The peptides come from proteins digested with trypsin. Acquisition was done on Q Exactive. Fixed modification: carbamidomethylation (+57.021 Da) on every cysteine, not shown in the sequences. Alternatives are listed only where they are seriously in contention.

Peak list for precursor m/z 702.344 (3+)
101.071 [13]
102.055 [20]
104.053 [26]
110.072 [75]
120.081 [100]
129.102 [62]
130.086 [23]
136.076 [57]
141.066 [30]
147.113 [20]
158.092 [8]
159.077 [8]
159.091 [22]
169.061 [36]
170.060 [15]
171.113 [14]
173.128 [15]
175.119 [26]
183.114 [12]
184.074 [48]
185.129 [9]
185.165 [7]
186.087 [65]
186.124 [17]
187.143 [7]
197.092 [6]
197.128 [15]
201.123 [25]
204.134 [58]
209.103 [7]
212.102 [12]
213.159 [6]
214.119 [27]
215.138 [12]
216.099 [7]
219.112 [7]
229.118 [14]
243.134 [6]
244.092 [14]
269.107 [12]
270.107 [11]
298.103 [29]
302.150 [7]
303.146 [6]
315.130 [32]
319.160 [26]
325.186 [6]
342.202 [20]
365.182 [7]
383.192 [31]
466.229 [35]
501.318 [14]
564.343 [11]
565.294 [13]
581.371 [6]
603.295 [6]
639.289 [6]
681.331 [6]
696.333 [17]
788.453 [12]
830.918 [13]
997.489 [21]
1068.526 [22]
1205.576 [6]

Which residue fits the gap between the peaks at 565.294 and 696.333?
The match is methionine (M): gap 131.039, residue mass 131.040.

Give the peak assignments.
147.11 = y1 +K; 204.13 = y2 +G; 319.16 = y3 +D; 466.23 = y4 +F; 565.29 = y5 +V; 696.33 = y6 +M; 997.49 = y9 +AMV; 1068.53 = y10 +A; 1205.58 = y11 +H; 603.30 = y11^2; 186.09 = b2 +AN; 315.13 = b3 +E; 129.10 = y1-18; 130.09 = y1-17; 186.12 = y2-18; 169.06 = b2-17; 298.10 = b3-17; 639.29 = b6-17; 158.09 = a2; 201.12 = int LD-28; 209.10 = int HA; 215.14 = int EL-28; 216.10 = int NE-28; 229.12 = int LD; 243.13 = int EL; 244.09 = int NE; 269.11 = int MH; 342.20 = int LLD; 102.06 = E immonium; 104.05 = M immonium; 110.07 = H immonium; 120.08 = F immonium

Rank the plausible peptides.
#1 ANELLDIMHAAMVMVFDGK	firm